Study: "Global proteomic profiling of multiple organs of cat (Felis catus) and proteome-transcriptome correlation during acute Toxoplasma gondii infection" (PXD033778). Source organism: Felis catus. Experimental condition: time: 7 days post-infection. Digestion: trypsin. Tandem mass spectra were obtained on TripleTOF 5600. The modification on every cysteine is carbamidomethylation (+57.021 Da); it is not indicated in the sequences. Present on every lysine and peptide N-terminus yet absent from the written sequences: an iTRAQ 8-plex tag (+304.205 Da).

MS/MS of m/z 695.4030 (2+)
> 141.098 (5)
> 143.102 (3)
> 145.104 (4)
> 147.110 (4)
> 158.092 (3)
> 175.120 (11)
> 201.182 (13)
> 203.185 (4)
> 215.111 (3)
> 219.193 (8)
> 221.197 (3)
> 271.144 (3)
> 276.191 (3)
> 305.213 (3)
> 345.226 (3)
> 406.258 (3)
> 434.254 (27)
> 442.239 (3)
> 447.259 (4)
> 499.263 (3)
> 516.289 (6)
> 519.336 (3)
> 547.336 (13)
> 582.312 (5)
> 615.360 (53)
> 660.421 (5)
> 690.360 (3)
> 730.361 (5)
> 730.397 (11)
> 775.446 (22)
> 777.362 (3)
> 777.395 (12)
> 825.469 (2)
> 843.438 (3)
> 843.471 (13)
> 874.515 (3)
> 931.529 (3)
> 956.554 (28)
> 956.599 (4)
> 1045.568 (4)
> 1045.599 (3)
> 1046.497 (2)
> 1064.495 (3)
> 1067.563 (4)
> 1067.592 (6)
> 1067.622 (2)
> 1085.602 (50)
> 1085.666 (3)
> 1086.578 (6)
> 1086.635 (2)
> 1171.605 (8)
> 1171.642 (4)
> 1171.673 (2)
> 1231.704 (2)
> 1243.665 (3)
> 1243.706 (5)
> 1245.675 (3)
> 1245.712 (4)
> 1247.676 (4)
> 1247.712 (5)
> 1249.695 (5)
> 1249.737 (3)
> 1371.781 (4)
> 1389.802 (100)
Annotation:
  175.12 y1 +R
  345.23 y3 +IG
  516.29 y5 +GN
  615.36 y6 +V
  730.40 y7 +D
  843.47 y8 +L
  956.55 y9 +L
  434.25 b1 +E
  547.34 b2 +L
  660.42 b3 +L
  775.45 b4 +D
  874.52 b5 +V
  931.53 b6 +G
  1045.57 b7 +N
  158.09 y1-NH3
  215.11 y2-NH3
  442.24 y4-NH3
  499.26 y5-NH3
  825.47 y8-H2O
  406.26 a1
  519.34 a2
  1389.80 precursor
  305.21 whole tag
Peptide matches:
1) ELLDVGNIGR [99%]
Calculated monoisotopic mass: 1388.7930 Da
Precursor mass error: -1.1 ppm
Share of listed intensity explained: 59%
Source protein: 1-phosphatidylinositol 4,5-bisphosphate phosphodiesterase (PLCB1, A0ABI7X739)
Position in protein: 88-97
Protein's organism: Felis catus